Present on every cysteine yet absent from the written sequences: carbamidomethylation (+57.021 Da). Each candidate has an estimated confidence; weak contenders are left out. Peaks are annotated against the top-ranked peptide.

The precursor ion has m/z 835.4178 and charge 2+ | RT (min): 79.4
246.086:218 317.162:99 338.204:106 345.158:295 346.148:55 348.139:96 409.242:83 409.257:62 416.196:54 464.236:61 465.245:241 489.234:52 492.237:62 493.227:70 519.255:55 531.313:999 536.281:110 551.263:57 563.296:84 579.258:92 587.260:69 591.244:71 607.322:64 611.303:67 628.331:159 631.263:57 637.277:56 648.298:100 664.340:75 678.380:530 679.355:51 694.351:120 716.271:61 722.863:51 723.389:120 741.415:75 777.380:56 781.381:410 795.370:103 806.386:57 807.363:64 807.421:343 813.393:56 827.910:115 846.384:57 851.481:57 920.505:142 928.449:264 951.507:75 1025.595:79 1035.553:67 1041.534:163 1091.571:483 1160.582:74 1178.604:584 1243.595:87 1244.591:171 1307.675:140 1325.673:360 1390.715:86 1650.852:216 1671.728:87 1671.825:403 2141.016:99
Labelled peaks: 531.313 -> y5; 1178.604 -> y11; 678.380 -> y6; 1091.571 -> y10; 1325.673 -> y12; 807.421 -> y7; 345.158 -> b3; 920.505 -> y8; 1307.675 -> y12-H2O; 317.162 -> a3; 579.258 -> b5; 1160.582 -> y11-H2O; 846.384 -> b8-NH3; 551.263 -> a5
Match: MNVFSGNLEFPSISK
Match probability: 99%
Mods: none | Calculated mass: 1668.8181 Da | Error: +1.7 ppm | Observed mass: 1668.821 Da

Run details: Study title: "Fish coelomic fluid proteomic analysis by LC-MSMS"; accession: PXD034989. Proteins were cut into peptides with trypsin. The spectra were recorded on timsTOF Pro.